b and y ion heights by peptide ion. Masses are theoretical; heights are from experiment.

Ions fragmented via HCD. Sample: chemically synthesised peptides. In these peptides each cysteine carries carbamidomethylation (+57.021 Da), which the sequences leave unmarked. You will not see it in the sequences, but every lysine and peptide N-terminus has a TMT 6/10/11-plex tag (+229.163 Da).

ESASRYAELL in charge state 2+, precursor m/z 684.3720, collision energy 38
562.283 100 <b8++>
380.711 34 <b5++>
359.213 31 <b1>
618.825 28 <b9++>
1009.531 28 <y9>
517.282 22 <b3>
245.186 17 <y2>
604.314 12 <b4>
446.245 11 <b2>
497.761 11 <b7++>
132.102 9 <y1>
462.243 8 <b6++>
922.499 7 <y8>
851.462 5 <y7>
1123.558 5 <b8>
764.430 3 <y6>
505.269 2 <y9++>
760.415 2 <b5>
923.478 2 <b6>
461.753 1 <y8++>
994.516 1 <b7>

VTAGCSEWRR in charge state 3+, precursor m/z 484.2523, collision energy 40
175.119 100 <y1>
558.345 66 <b4>
430.286 62 <b2>
501.323 48 <b3>
329.239 43 <b1>
259.153 40 <y3++>
561.759 25 <y9++>
718.376 17 <b5>
511.235 9 <y8++>
517.299 9 <y3>
638.819 8 <b9++>
805.408 7 <b6>
1122.511 6 <y9>
367.191 5 <y5++>
950.426 5 <y7>
475.717 4 <y7++>
331.220 3 <y2>
733.374 3 <y5>
1021.463 3 <y8>
1120.529 3 <b8>
166.114 2 <y2++>
323.675 2 <y4++>
447.206 2 <y6++>
646.342 2 <y4>

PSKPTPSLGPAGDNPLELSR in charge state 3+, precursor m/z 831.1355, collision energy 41
828.457 100 <y7>
577.353 64 <b7++>
386.260 58 <b3++>
485.310 53 <b5++>
714.414 43 <y6>
662.405 41 <b9++>
375.235 38 <y3>
175.119 33 <y1>
633.895 27 <b8++>
1168.596 27 <y11>
1225.617 24 <y12>
771.513 23 <b3>
414.255 21 <b2>
1000.506 18 <y9>
832.475 15 <b13++>
889.496 15 <b14++>
262.151 14 <y2>
1071.543 13 <y10>
504.278 11 <y4>
969.613 11 <b5>
943.484 9 <y8>
1522.786 8 <y15>
434.786 6 <b4++>
1153.698 6 <b7>
1338.701 6 <y13>
584.801 5 <y11++>
1720.886 5 <y17>
1323.804 4 <b9>
533.837 3 <b6++>

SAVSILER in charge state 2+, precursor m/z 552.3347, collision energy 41
175.119 100 <y1>
574.340 100 <b4>
687.424 48 <b5>
487.308 36 <b3>
388.239 29 <b2>
317.202 17 <b1>
800.508 16 <b6>
787.467 14 <y7>
617.362 11 <y5>
716.430 10 <y6>
304.162 7 <y2>
417.246 6 <y3>
530.330 6 <y4>